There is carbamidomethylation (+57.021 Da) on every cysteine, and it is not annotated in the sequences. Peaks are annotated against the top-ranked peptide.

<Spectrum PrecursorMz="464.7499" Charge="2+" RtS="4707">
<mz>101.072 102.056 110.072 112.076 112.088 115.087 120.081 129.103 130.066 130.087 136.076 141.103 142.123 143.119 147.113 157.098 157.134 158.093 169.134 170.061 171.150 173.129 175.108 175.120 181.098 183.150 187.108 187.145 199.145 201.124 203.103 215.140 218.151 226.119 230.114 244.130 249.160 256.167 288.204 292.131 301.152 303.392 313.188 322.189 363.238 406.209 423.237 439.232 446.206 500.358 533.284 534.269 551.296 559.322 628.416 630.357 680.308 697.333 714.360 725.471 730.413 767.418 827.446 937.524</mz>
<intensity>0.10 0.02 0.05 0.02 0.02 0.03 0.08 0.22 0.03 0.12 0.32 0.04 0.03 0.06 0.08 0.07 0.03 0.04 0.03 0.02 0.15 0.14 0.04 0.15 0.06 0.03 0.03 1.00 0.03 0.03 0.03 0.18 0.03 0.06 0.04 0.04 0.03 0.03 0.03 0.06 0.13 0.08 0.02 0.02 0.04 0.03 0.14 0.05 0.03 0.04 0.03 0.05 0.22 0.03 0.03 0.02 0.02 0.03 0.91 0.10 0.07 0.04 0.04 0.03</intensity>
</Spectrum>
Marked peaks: {"175.120": "y1", "322.189": "y2", "423.237": "y3", "551.296": "y4", "714.360": "y5", "827.446": "y6", "215.140": "b2", "158.093": "y1-NH3", "406.209": "y3-NH3", "533.284": "y4-H2O", "534.269": "y4-NH3", "697.333": "y5-NH3", "187.145": "a2", "230.114": "int QT", "292.131": "int YQ", "101.072": "immonium Q", "112.088": "immonium R-NH3", "120.081": "immonium F", "136.076": "immonium Y"}
Leading candidate: TLYQTFR, 99%
Modified residues: none
Chemical formula: C43H65N11O12
Theoretical neutral mass: 927.4814 Da
Error: +4.1 ppm
Intensity explained: 59%
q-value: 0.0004
Neutral mass: 927.485 Da
Order not fixed by the main ion series: none

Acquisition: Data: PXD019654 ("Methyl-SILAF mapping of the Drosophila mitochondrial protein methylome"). The sample under study is from Drosophila melanogaster. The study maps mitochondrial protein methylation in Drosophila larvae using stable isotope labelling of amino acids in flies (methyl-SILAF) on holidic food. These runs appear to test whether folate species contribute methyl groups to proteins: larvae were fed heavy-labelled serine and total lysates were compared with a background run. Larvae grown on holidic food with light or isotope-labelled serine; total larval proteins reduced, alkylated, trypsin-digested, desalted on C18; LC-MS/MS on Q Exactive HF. Proteins were proteolysed with trypsin. Fragmentation technique: HCD.